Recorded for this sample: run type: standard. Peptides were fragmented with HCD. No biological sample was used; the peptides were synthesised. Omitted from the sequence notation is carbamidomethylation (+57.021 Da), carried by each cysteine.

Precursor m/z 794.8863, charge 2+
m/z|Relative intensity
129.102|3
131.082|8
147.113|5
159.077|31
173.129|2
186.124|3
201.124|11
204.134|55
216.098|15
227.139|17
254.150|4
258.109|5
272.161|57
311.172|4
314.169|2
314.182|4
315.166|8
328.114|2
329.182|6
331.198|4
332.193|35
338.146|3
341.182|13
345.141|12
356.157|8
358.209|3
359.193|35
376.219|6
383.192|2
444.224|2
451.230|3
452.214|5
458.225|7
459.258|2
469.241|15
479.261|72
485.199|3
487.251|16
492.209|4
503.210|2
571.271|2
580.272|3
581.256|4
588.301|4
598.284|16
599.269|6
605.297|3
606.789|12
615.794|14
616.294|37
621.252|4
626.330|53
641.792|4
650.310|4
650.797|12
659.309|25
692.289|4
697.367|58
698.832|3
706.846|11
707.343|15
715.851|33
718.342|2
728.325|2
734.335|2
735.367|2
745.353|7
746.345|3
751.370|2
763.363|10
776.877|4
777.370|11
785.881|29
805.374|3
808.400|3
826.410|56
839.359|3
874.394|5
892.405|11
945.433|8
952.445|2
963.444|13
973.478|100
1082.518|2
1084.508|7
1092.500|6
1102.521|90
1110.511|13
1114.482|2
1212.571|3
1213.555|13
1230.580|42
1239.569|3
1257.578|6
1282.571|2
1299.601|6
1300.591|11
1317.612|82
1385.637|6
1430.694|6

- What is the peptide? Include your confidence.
  SALSQEFEAFFQGK
How sure: very strong
Alternatives: nothing close

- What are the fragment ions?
  147.113 y_1; 204.134 y_2; 332.193 y_3; 479.261 y_4; 626.330 y_5; 697.367 y_6; 826.410 y_7; 973.478 y_8; 1102.521 y_9; 1230.580 y_10; 615.794 y_10²⁺; 1317.612 y_11; 659.309 y_11²⁺; 1430.694 y_12; 715.851 y_12²⁺; 751.370 y_13²⁺; 159.077 b_2; 272.161 b_3; 359.193 b_4; 487.251 b_5; 616.294 b_6; 763.363 b_7; 892.405 b_8; 963.444 b_9; 1110.511 b_10; 1257.578 b_11; 1385.637 b_12; 129.102 y_1-H2O; 186.124 y_2-H2O; 314.182 y_3-H2O; 315.166 y_3-NH3; 808.400 y_7-H2O; 1084.508 y_9-H2O; 1212.571 y_10-H2O; 1213.555 y_10-NH3; 606.789 y_10-H2O²⁺; 1299.601 y_11-H2O; 1300.591 y_11-NH3; 650.310 y_11-H2O²⁺; 650.797 y_11-NH3²⁺; 706.846 y_12-H2O²⁺; 707.343 y_12-NH3²⁺; 254.150 b_3-H2O; 341.182 b_4-H2O; 469.241 b_5-H2O; 598.284 b_6-H2O; 599.269 b_6-NH3; 745.353 b_7-H2O; 874.394 b_8-H2O; 945.433 b_9-H2O; 1092.500 b_10-H2O; 1239.569 b_11-H2O; 131.082 a_2; 331.198 a_4; 459.258 a_5; 588.301 a_6; 735.367 a_7; 1082.518 a_10; 785.881 prec-H2O²⁺; 173.129 int LS-CO; 201.124 int LS; 216.098 int SQ; 258.109 int QE; 311.172 int LSQ-H2O; 329.182 int LSQ; 345.141 int SQE; 458.225 int LSQE; 492.209 int SQEF